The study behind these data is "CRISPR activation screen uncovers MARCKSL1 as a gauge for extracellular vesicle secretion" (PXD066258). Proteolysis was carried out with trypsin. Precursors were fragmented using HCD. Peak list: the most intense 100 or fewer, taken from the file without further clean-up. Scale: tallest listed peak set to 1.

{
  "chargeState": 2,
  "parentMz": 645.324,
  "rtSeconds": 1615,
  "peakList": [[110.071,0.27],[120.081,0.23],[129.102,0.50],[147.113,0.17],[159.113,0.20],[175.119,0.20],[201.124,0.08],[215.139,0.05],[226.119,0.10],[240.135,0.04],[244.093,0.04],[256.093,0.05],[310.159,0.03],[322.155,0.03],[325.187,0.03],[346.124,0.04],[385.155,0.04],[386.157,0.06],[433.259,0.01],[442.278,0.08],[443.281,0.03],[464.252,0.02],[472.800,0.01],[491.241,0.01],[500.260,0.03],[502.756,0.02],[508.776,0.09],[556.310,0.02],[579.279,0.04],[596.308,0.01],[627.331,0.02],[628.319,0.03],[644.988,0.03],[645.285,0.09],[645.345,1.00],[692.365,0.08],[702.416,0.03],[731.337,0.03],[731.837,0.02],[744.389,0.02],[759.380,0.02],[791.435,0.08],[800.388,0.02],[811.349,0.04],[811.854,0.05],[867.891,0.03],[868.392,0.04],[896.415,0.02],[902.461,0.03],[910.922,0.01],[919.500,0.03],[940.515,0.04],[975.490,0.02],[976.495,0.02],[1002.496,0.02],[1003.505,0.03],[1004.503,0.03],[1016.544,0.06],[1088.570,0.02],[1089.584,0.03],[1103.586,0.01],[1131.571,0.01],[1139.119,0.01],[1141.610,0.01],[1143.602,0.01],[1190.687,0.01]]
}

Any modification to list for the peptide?
None to report.

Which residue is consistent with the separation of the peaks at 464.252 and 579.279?
Observed 115.027, residue mass 115.027, matched to aspartate (D).

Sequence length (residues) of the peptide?
It has 12 residues.

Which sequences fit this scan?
{"GTDPQVIDMSVK": "99%"}

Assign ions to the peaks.
147.113 is y1, 464.252 is y4, 579.279 is y5, 692.365 is y6, 791.435 is y7, 919.500 is y8, 1016.544 is y9, 508.776 is y9²⁺, 1131.571 is y10, 129.102 is y1-H2O, 902.461 is y8-NH3, 500.260 is y9-NH3²⁺, 256.093 is b3-H2O, 325.187 is int. PQV

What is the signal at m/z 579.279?
That's y5 at m/z 579.279, in other words the last 5 residues (DMSVK), charge 1+.

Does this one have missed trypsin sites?
Missed cleavages: none.

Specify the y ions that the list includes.
y1, y4, y5, y6, y7, y8, y9 and y10.